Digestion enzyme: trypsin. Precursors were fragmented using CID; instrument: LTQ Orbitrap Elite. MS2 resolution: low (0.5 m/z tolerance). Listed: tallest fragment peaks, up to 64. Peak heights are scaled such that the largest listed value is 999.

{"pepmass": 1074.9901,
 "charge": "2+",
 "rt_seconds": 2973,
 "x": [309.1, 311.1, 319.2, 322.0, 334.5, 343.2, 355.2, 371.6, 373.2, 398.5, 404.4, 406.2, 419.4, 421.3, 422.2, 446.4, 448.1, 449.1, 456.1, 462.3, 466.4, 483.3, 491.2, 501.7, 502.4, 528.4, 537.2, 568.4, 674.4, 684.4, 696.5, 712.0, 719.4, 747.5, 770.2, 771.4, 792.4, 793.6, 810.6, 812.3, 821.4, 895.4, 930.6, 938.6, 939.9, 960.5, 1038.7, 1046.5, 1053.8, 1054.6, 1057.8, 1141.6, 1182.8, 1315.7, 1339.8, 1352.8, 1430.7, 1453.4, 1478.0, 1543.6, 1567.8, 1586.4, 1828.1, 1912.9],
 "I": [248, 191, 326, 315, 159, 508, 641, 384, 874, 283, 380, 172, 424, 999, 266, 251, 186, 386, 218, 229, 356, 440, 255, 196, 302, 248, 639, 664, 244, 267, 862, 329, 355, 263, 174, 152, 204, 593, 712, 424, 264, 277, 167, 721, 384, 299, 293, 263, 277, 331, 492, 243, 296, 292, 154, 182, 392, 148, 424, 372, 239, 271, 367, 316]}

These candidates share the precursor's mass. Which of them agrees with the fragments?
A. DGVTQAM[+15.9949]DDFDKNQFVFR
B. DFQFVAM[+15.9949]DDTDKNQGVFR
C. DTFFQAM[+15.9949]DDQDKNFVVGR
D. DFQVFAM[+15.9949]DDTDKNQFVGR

(A)
For the b and y ions, the match counts are 16 for A, 4 for B, 0 for C and 1 for D.

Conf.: near certain
Peaks accounted for: 322.0 is y2, 355.2 is b4-H2O, 373.2 is b4, 421.3 is y3, 422.2 is y3 M+1, 483.3 is b5-H2O, 568.4 is y4, 696.5 is y5, 719.4 is b7, 792.4 is y6-H2O, 810.6 is y6, 930.6 is y15-H2O++, 938.6 is y7, 939.9 is y15++, 1053.8 is y8, 1315.7 is y10, 1339.8 is b12, 1430.7 is y11, 1453.4 is b13